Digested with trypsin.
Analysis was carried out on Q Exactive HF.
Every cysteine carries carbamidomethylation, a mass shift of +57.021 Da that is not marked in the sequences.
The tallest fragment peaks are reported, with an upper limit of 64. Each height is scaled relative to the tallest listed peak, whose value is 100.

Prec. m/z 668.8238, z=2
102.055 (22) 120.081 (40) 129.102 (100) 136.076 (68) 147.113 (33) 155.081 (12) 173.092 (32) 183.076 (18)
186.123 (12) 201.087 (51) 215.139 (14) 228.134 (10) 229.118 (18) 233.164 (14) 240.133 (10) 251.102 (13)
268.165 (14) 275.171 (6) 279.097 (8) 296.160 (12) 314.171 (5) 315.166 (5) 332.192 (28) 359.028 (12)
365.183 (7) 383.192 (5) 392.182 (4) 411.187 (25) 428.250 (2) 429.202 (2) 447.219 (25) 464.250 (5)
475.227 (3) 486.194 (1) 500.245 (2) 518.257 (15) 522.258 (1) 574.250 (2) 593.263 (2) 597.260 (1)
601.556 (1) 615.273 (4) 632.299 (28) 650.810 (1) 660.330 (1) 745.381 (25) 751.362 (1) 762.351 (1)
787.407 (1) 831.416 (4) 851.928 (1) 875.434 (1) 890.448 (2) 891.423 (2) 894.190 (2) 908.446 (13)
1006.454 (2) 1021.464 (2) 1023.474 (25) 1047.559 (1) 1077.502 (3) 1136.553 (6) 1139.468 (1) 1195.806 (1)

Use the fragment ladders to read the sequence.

A neutral mass of 1335.633 Da follows from the precursor at m/z 668.8238 with charge 2+.

y series from the C-terminal end, starting value H2O + H+ (19.018):
y1 147.113: +128.095 = K
y2 275.171: +128.058 = Q
y3 332.192: +57.021 = G
y4 447.219: +115.027 = tentatively D
y5 518.257: +71.038 = A
y6 632.299: +114.042 = N
y7 745.381: +113.082 = L/I
y8 908.446: +163.065 = Y
y9 1023.474: +115.028 = D
y10 1136.553: +113.079 = L/I
MH+ minus the last y ion: 200.09 = a gap that could be A + E

b ladder from the N-terminus, baseline proton = 1.007:
b2 201.087: +200.080 = a gap that could be A + E
b3 314.171: +113.084 = L/I
b4 429.202: +115.031 = D

What the steps support is [gap 200.080]LDYLNA[gap 115.027]GQK; they leave the rest open. L is written for L/I.

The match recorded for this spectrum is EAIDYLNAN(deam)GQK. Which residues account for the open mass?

EA weighs 200.080, for the gap of 200.080.
N(deam) weighs 115.027, for the gap of 115.027.
Whole peptide: calculated 1335.631 Da, measured 1335.633.

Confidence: very strong, 99%
Annotation:
* 147.113 = y1 +K
* 275.171 = y2 +Q
* 332.192 = y3 +G
* 447.219 = y4 +N(deam)
* 518.257 = y5 +A
* 632.299 = y6 +N
* 745.381 = y7 +L
* 908.446 = y8 +Y
* 1023.474 = y9 +D
* 1136.553 = y10 +I
* 201.087 = b2 +EA
* 314.171 = b3 +I
* 429.202 = b4 +D
* 129.102 = y1-H2O
* 315.166 = y3-NH3
* 615.273 = y6-NH3
* 891.423 = y8-NH3
* 1006.454 = y9-NH3
* 183.076 = b2-H2O
* 296.160 = b3-H2O
* 411.187 = b4-H2O
* 574.250 = b5-H2O
* 102.055 = a1
* 173.092 = a2
* 228.134 = internal LN
* 229.118 = internal ID
* 251.102 = internal DY-CO
* 279.097 = internal DY
* 392.182 = internal IDY
* 136.076 = immonium Y